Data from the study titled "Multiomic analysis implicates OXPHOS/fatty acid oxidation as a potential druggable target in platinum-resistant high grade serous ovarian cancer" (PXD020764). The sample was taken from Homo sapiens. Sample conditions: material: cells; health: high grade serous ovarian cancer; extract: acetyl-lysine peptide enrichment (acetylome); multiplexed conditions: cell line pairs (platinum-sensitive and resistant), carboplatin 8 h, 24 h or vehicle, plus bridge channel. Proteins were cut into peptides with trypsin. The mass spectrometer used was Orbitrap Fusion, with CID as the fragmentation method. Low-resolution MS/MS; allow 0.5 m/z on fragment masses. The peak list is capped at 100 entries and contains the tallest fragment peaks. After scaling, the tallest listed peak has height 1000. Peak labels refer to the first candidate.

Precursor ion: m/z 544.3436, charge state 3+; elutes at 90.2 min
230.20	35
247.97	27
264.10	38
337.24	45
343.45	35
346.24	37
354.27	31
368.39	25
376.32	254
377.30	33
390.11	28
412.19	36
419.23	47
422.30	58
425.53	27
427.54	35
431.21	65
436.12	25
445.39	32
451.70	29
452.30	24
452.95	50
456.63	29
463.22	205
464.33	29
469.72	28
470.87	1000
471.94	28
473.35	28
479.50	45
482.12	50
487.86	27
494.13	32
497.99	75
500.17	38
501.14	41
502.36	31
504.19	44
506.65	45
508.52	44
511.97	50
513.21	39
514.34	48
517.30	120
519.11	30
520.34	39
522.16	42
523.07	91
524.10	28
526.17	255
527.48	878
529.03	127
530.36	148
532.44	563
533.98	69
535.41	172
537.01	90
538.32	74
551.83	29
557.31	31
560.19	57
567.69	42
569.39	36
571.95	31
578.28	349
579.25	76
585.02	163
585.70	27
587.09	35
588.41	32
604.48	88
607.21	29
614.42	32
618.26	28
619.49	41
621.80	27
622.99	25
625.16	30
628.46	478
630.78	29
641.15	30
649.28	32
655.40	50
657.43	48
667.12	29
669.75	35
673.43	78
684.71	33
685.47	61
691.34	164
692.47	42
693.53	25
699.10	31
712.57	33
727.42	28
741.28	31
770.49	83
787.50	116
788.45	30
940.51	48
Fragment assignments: 376.32 (y1), 463.22 (y2), 578.28 (y3), 691.34 (y4), 523.07 (y7^2+), 657.43 (b5), 770.49 (b6), 940.51 (b7), 470.87 (b7^2+), 527.48 (b8^2+), 585.02 (b9^2+), 628.46 (b10^2+), 377.30 (y1 M+1), 464.33 (y2 M+1), 579.25 (y3 M+1), 692.47 (y4 M+1)
Proposed peptide: (tmt)-VLSGALK(ac)LDSK(tmt)
Assignment confidence: firm
Elemental formula: C68[13C]8H133N15[15N]2O21
Precursor error: +1.1 ppm
Bond coverage: 7 of 10
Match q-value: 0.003
Source protein: Ethylmalonyl-CoA decarboxylase (ECHDC1, Q9NTX5)
Organism: Homo sapiens
Neutral mass: 1630.009 Da